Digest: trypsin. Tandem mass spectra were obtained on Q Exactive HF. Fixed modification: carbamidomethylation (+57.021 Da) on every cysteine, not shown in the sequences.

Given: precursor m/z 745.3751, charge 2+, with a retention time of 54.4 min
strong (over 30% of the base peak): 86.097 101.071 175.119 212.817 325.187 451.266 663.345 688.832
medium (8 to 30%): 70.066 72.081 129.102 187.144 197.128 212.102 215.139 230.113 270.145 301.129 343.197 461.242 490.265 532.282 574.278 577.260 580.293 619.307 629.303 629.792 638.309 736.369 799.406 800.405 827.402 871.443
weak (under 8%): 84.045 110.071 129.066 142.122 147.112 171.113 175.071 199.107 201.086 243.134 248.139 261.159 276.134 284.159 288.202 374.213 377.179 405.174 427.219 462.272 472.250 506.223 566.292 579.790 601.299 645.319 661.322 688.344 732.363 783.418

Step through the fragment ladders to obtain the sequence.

Since the precursor at m/z 745.3751 has charge 2+, its neutral mass is 1488.736 Da.

y series | from C-terminus | start H2O + H+ (19.018):
y1 175.119: +156.101 = R
y2 288.202: +113.083 = L/I
y3 451.266: +163.064 = Y
y4 566.292: +115.026 = D
y5 663.345: +97.053 = P
y6 800.405: +137.060 = H
y7 871.443: +71.038 = A
Subtract the last y ion from the whole peptide (MH+): 618.30 = a gap that this step does not resolve

In the b series, reading runs from the N-terminus and begins at a proton (1.007):
b2 215.139: +214.132 = a gap that could be L/I + T
b3 343.197: +128.058 = Q
b4 490.265: +147.068 = F
b5 619.307: +129.042 = E
b7 827.402: +208.095 = a gap that could be A + H

The steps fix (214.132 Da)QFEAHPDYLR, where a mass stands for residues that they leave open. Any L could be I.

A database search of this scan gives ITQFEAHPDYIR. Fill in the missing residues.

214.132 Da is IT, whose residues add up to 214.132.
The whole peptide comes to 1488.736 Da, against 1488.736 measured.

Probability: 99%
Interpreted peaks: 70.066 is P immonium, 84.045 is E-H2O immonium, 86.097 is L/I immonium, 101.071 is Q immonium, 110.071 is H immonium, 175.119 is y(1), 187.144 is a(2), 197.128 is b(2)-H2O, 201.086 is EA internal, 212.102 is TQ-H2O internal, 215.139 is b(2), 230.113 is TQ internal, 248.139 is QF-CO internal, 276.134 is QF internal, 288.202 is y(2), 325.187 is b(3)-H2O, 343.197 is b(3), 377.179 is TQF internal, 405.174 is QFE internal, 427.219 is y(7)-H2O++, 451.266 is y(3), 462.272 is a(4), 472.250 is b(4)-H2O, 490.265 is b(4), 506.223 is TQFE internal, 566.292 is y(4), 574.278 is y(9)++, 601.299 is b(5)-H2O, 619.307 is b(5), 629.303 is y(10)-H2O++, 629.792 is y(10)-NH3++, 638.309 is y(10)++, 663.345 is y(5), 688.832 is y(11)++, 736.369 is precursor-H2O++, 799.406 is a(7), 800.405 is y(6), 827.402 is b(7), 871.443 is y(7)